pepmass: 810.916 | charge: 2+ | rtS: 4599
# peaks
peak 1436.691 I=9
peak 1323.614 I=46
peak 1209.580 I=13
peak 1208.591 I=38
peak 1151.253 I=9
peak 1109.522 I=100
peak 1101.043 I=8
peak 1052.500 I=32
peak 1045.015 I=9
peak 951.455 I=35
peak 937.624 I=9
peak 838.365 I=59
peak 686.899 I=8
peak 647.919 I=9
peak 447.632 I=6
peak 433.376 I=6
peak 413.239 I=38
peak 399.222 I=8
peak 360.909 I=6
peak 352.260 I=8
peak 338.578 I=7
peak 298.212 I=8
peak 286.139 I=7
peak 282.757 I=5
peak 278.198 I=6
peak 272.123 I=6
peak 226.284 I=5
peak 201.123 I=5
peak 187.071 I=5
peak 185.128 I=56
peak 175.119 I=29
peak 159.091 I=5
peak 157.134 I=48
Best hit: ALLDVGTISQGEFDR
Probability: 0.99
Calculated monoisotopic mass: 1619.8155 Da | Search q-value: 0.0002 | Protein's organism: Candidatus Thiodictyon
Fragment assignments: 175.12 -> y1, 838.37 -> y7, 951.46 -> y8, 1052.50 -> y9, 1109.52 -> y10, 1208.59 -> y11, 1323.61 -> y12, 1436.69 -> y13, 185.13 -> b2, 298.21 -> b3, 413.24 -> b4, 157.13 -> a2, 187.07 -> internal-GE, 201.12 -> internal-IS, 272.12 -> internal-DVG

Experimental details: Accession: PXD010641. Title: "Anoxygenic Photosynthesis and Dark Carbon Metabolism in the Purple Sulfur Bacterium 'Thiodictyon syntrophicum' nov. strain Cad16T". Sampled organism(s): Candidatus Thiodictyon syntrophicum str. Cad16. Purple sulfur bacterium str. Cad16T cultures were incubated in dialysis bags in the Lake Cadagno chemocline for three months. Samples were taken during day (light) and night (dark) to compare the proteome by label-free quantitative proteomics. The sample: strain: Cad16T; genome: GCA_002813775.1; material: cells from in situ dialysis bag culture; medium: autotrophic Pfennig's medium II; setting: Lake Cadagno chemocline, in situ. Enzyme: trypsin. Instrument = Q Exactive; fragmentation = HCD.